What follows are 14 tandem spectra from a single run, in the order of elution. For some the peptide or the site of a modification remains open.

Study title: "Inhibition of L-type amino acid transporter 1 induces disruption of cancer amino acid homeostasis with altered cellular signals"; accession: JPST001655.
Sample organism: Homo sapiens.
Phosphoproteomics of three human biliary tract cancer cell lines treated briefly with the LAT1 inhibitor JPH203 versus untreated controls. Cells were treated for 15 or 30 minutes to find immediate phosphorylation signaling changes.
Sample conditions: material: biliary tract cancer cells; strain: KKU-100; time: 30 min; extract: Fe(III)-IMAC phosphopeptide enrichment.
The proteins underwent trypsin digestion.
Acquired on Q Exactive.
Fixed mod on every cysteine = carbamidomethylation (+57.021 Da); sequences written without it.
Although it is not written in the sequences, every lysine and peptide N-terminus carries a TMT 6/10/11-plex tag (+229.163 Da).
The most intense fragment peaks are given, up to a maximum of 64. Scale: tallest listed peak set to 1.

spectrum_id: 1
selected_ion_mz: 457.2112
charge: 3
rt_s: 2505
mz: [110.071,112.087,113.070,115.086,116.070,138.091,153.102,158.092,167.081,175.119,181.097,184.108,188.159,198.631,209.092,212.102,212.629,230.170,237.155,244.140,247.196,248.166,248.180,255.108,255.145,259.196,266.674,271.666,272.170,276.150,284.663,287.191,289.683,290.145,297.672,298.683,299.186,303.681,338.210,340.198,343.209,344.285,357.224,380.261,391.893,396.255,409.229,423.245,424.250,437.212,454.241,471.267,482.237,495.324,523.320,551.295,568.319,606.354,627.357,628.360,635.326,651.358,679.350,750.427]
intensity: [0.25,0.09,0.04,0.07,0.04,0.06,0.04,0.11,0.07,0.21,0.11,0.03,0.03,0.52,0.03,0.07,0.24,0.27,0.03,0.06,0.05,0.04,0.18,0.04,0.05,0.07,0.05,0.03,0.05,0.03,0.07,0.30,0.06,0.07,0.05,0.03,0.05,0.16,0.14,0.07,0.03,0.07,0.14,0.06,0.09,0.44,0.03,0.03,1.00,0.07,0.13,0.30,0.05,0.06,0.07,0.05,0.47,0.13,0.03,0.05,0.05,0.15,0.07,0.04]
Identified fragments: no ion series assigned
Shortlist: unknown

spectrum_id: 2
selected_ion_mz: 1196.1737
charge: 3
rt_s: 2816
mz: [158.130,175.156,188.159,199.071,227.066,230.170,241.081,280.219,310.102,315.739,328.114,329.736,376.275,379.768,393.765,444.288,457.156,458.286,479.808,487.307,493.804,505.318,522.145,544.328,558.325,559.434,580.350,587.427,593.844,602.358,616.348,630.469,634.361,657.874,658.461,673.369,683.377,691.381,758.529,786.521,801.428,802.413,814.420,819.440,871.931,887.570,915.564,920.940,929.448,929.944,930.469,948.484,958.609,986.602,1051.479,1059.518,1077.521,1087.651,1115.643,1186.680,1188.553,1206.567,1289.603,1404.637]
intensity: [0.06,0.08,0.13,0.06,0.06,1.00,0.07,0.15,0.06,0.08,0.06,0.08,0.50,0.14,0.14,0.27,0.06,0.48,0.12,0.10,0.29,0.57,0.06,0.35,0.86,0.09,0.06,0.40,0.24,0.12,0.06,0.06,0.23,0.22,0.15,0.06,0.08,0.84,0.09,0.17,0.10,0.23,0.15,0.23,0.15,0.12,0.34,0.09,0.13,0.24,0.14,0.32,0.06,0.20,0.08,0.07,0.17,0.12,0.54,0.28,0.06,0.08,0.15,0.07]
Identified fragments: 376.28 -> y1; 505.32 -> y2; 634.36 -> y3; 691.38 -> y4; 819.44 -> y5; 948.48 -> y6; 1077.52 -> y7; 1206.57 -> y8; 587.43 -> b1; 658.46 -> b2; 329.74 -> b2^2; 786.52 -> b3; 393.77 -> b3^2; 915.56 -> b4; 458.29 -> b4^2; 986.60 -> b5; 493.80 -> b5^2; 1115.64 -> b6; 558.33 -> b6^2; 1186.68 -> b7; 593.84 -> b7^2; 657.87 -> b8^2; 487.31 -> y2-H2O; 616.35 -> y3-H2O; 673.37 -> y4-H2O; 801.43 -> y5-H2O; 802.41 -> y5-NH3; 930.47 -> y6-H2O; 1059.52 -> y7-H2O; 1188.55 -> y8-H2O; 1289.60 -> y9-H3PO4; 1404.64 -> y10-H3PO4; 814.42 -> b11-H3PO4^2; 871.93 -> b12-H3PO4^2; 929.45 -> b13-H3PO4^2; 1051.48 -> b15-H3PO4^2; 559.43 -> a1; 630.47 -> a2; 758.53 -> a3; 887.57 -> a4; 958.61 -> a5; 1087.65 -> a6; 230.17 -> whole tag; 929.94 -> b13-H3PO4^2 M+1
Shortlist:
1) KAQEAEAQS[Phospho]EDDDEDT[Phospho]EEEQGEEK (very high)

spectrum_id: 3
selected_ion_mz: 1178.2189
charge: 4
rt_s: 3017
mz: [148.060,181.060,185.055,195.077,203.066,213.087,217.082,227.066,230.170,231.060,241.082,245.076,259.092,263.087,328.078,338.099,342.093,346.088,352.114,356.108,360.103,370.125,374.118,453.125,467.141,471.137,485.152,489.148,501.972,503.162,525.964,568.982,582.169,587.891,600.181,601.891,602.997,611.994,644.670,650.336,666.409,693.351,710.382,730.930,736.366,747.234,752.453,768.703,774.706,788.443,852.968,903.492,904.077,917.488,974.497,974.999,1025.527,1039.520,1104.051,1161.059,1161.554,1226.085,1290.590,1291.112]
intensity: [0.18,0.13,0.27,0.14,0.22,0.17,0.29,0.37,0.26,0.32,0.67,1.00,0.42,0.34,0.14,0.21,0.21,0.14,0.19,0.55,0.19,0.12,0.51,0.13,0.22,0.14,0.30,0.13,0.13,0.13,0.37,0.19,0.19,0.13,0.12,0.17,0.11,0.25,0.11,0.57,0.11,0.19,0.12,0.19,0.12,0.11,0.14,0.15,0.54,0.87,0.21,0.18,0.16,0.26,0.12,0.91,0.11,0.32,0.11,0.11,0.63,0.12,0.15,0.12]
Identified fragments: no ion series assigned
Shortlist: unidentified

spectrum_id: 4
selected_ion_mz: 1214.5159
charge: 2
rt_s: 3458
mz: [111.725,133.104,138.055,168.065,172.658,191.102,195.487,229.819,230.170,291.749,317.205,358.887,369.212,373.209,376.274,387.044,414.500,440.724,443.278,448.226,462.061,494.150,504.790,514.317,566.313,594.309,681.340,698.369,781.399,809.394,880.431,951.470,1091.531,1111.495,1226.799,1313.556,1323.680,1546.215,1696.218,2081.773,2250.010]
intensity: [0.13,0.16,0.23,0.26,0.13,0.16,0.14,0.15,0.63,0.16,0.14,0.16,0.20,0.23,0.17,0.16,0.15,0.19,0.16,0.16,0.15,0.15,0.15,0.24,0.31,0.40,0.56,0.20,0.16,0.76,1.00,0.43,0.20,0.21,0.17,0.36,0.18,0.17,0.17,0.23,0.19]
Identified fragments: 191.10 -> y2; 594.31 -> b4; 681.34 -> b5; 809.39 -> b6; 880.43 -> b7; 951.47 -> b8; 1111.50 -> b9; 1313.56 -> b11; 373.21 -> y4-H3PO4; 566.31 -> a4; 781.40 -> a6; 230.17 -> whole tag
Shortlist:
1) GGSYSQAACSDSAQGSDVS[Phospho]LTA (moderate)
2) GGSYSQAACSDSAQGS[Phospho]DVSLTA (very low)
3) GGSYSQAACSDS[Phospho]AQGSDVSLTA (very low)
Too few site-determining ions to place the modification firmly.

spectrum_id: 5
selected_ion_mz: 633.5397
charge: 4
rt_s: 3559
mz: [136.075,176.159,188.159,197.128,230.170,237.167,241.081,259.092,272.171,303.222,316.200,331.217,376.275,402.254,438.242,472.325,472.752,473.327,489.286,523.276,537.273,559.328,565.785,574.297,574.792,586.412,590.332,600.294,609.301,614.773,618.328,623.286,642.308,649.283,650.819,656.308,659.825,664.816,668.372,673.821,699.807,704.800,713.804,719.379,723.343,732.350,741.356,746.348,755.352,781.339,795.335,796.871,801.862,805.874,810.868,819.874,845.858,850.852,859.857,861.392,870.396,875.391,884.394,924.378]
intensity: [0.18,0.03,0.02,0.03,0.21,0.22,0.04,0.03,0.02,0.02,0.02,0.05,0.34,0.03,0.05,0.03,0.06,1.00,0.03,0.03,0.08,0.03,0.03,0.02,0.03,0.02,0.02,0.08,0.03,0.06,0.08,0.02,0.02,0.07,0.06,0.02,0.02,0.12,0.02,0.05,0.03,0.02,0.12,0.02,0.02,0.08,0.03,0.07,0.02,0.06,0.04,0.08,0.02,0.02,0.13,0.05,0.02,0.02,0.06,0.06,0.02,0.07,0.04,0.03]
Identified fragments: 376.28 -> y1; 473.33 -> y2; 237.17 -> y2^2; 586.41 -> y3; 331.22 -> b1; 402.25 -> b2; 489.29 -> b3; 618.33 -> b4; 719.38 -> b5; 438.24 -> b6^2; 614.77 -> b9^2; 472.75 -> b7-H3PO4^2; 537.27 -> b8-H3PO4^2; 565.79 -> b9-H3PO4^2; 649.28 -> b10-H3PO4^2; 713.80 -> b11-H3PO4^2; 795.34 -> b12-H3PO4^2; 859.86 -> b13-H3PO4^2; 924.38 -> b14-H3PO4^2; 303.22 -> a1; 590.33 -> a4; 241.08 -> internal EE-H2O; 259.09 -> internal EE; 136.08 -> imm Y; 230.17 -> whole tag
Shortlist:
1) TASETRS[Phospho]EGS[Phospho]EYEEIPK (moderate)
2) TASETRS[Phospho]EGSEY[Phospho]EEIPK (very low)
Too few site-determining ions to place the modification firmly.

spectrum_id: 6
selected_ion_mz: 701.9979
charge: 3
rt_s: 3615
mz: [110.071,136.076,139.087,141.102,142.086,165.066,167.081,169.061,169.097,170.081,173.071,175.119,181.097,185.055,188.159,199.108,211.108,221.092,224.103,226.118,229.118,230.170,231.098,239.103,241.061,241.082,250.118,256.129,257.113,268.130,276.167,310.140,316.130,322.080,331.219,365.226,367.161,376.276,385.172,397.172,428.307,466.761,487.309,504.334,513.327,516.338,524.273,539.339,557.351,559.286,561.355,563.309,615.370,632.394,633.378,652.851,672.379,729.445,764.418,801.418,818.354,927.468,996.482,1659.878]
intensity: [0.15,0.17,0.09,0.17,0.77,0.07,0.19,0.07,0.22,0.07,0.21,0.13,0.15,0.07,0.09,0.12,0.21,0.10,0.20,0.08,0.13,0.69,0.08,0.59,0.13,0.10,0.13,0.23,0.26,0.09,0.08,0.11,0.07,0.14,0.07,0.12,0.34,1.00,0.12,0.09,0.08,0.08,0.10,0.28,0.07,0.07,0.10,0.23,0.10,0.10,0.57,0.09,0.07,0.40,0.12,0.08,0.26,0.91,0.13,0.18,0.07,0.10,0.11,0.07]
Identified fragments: 376.28 -> y1; 504.33 -> y2; 633.38 -> y3; 764.42 -> y4; 428.31 -> b2; 557.35 -> b3; 672.38 -> b4; 801.42 -> b5; 487.31 -> y2-NH3; 615.37 -> y3-H2O; 539.34 -> b3-H2O; 927.47 -> b7-H3PO4; 230.17 -> whole tag
Shortlist:
1) VVEDEGS[Phospho]SVEMEQK (low)
2) VVEDEGSS[Phospho]VEMEQK (very low)
Too few site-determining ions to place the modification firmly.

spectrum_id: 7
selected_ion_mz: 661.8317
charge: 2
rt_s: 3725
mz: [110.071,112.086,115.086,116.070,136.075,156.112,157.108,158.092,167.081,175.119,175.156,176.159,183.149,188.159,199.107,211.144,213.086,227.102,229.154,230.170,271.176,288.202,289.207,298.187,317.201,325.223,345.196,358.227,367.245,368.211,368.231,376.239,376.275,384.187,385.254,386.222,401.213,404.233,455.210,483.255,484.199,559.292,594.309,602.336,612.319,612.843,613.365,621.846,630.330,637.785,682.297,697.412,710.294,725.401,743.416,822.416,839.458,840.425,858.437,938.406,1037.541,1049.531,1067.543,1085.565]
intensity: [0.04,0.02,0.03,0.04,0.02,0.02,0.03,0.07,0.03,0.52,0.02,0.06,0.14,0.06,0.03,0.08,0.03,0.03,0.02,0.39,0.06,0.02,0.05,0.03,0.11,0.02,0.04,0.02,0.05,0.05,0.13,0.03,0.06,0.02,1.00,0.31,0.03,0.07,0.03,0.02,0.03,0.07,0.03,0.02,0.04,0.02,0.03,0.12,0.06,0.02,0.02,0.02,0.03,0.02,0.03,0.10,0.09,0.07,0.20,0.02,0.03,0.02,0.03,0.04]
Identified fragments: 175.12 -> y1; 288.20 -> y2; 385.25 -> y3; 317.20 -> b1; 938.41 -> b6; 157.11 -> y1-H2O; 158.09 -> y1-NH3; 271.18 -> y2-NH3; 367.25 -> y3-H2O; 368.23 -> y3-NH3; 840.43 -> b6-H3PO4; 289.21 -> a1; 404.23 -> a2; 612.84 -> parent-H3PO4^2; 183.15 -> internal PL-CO; 199.11 -> internal EP-CO; 211.14 -> internal PL; 227.10 -> internal EP; 455.21 -> internal DLEP; 112.09 -> imm R-NH3; 230.17 -> whole tag
Shortlist:
1) SDLEPS[Phospho]PLR (low)

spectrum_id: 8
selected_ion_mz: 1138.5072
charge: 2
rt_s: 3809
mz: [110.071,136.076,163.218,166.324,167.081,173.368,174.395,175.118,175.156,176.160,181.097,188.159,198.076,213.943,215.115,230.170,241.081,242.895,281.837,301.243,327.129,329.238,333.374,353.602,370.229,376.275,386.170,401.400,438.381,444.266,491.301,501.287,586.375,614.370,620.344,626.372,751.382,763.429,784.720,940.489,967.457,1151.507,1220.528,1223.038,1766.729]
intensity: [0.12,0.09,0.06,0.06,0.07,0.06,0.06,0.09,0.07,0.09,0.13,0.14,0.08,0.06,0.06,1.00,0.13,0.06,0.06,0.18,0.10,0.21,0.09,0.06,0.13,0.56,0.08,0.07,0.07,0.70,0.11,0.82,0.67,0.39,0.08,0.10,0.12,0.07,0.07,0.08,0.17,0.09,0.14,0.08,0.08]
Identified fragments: 376.28 -> y1; 491.30 -> y2; 620.34 -> y3; 751.38 -> y4; 967.46 -> y6; 329.24 -> b1; 444.27 -> b2; 501.29 -> b3; 614.37 -> b4; 940.49 -> b7; 1151.51 -> y8-H3PO4; 301.24 -> a1; 586.38 -> a4; 327.13 -> internal PND; 230.17 -> whole tag
Shortlist:
1) VDGIPNDSS[Phospho]DSEMEDK (moderate)
2) VDGIPNDS[Phospho]SDSEMEDK (very low)
Too few site-determining ions to place the modification firmly.

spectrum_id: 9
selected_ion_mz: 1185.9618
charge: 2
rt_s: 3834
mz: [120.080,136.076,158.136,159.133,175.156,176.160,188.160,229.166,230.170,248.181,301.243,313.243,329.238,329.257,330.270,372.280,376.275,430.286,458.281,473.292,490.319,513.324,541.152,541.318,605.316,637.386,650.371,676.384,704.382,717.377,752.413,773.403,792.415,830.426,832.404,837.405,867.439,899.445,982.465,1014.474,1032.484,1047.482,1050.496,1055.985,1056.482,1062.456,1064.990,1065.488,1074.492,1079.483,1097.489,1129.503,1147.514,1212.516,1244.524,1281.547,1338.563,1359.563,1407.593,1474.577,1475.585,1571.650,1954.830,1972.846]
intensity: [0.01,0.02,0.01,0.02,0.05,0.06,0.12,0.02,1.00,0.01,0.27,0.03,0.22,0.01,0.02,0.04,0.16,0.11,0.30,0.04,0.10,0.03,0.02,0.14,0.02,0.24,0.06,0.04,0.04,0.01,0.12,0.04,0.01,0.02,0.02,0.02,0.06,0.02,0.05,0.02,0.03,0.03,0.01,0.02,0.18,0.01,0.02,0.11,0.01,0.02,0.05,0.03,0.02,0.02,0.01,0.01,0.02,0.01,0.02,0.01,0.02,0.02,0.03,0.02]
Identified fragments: 376.28 -> y1; 490.32 -> y2; 637.39 -> y3; 752.41 -> y4; 867.44 -> y5; 982.47 -> y6; 1097.49 -> y7; 1212.52 -> y8; 329.24 -> b1; 458.28 -> b2; 605.32 -> b3; 473.29 -> y2-NH3; 1079.48 -> y7-H2O; 1281.55 -> y9-H3PO4; 1338.56 -> y10-H3PO4; 541.32 -> b3-CH4SO; 704.38 -> b4-CH4SO; 837.41 -> b5-H3PO4; 301.24 -> a1; 430.29 -> a2; 120.08 -> imm F; 136.08 -> imm Y; 230.17 -> whole tag
Shortlist:
1) VEM[Oxidation]YS[Phospho]GS[Phospho]DDDDDFNK (high)
2) VEM[Oxidation]Y[Phospho]SGS[Phospho]DDDDDFNK (very low)
Too few site-determining ions to place the modification firmly.

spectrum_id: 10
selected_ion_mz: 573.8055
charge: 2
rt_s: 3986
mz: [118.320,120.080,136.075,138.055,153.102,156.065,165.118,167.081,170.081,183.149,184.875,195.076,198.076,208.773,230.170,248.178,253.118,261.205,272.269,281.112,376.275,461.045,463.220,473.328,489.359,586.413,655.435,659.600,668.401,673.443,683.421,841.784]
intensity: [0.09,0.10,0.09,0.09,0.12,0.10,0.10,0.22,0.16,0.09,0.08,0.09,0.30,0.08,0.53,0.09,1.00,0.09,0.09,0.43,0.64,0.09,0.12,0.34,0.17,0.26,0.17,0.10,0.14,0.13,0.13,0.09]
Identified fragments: no ion series assigned
Shortlist: unknown

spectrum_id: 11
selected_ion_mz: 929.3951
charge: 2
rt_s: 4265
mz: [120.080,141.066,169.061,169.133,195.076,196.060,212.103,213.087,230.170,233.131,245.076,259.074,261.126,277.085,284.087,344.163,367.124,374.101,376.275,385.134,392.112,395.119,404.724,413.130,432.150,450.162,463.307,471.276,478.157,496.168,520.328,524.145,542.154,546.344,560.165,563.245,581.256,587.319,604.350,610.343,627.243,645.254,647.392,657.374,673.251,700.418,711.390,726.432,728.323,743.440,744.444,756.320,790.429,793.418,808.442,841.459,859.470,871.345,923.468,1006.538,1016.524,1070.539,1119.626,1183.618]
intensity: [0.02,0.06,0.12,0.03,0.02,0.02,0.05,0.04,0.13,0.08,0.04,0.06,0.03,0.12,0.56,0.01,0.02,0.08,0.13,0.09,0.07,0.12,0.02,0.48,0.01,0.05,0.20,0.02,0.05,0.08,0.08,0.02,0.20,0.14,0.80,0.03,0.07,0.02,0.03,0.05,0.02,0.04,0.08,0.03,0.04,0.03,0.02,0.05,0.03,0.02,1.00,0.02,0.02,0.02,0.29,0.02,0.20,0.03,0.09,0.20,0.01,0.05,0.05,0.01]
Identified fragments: no ion series assigned
Shortlist: none found

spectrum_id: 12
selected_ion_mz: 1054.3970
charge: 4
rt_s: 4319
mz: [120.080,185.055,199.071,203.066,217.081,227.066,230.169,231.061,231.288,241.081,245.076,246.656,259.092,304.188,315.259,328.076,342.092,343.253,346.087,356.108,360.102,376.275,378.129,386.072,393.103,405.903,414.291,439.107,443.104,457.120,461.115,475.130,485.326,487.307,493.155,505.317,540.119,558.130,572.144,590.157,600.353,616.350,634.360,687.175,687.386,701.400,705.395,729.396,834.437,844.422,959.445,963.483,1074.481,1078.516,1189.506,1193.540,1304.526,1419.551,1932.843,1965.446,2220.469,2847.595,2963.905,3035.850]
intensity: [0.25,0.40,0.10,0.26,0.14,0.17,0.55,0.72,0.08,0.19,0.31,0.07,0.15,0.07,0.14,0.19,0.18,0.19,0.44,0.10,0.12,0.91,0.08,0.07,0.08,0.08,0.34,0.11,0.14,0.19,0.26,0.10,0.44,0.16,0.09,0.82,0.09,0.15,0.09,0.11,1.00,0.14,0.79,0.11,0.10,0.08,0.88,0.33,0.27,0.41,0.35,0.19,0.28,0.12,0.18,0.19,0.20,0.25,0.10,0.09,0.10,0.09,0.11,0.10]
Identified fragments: no ion series assigned
Shortlist: unknown

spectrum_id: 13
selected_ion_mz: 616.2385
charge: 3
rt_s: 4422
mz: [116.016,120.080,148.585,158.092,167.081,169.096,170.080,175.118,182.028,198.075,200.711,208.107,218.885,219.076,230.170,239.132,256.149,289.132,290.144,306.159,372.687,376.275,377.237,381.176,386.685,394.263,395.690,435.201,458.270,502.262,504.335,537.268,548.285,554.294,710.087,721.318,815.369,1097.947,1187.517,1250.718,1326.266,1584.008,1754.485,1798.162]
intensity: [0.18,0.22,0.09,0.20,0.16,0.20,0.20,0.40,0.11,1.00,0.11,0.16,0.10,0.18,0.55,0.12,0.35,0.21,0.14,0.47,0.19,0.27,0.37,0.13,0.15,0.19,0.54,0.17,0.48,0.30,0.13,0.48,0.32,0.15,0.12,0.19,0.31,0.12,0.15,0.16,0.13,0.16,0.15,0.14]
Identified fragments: 175.12 -> y1; 306.16 -> y2; 435.20 -> y3; 548.29 -> y4; 377.24 -> b1; 537.27 -> b2; 158.09 -> y1-NH3; 289.13 -> y2-NH3; 721.32 -> b4-H3PO4; 120.08 -> imm F; 230.17 -> whole tag
Shortlist:
1) FCDS[Phospho]PTS[Phospho]DLEMR (moderate)
2) FCDS[Phospho]PT[Phospho]SDLEMR (very low)
Too few site-determining ions to place the modification firmly.

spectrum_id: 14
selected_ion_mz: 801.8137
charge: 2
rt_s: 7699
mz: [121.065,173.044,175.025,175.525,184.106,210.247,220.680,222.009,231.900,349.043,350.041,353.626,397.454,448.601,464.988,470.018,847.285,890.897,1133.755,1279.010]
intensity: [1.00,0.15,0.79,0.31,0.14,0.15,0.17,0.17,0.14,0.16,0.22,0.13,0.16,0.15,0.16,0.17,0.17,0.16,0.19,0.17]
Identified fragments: no ion series assigned
Shortlist: no confident match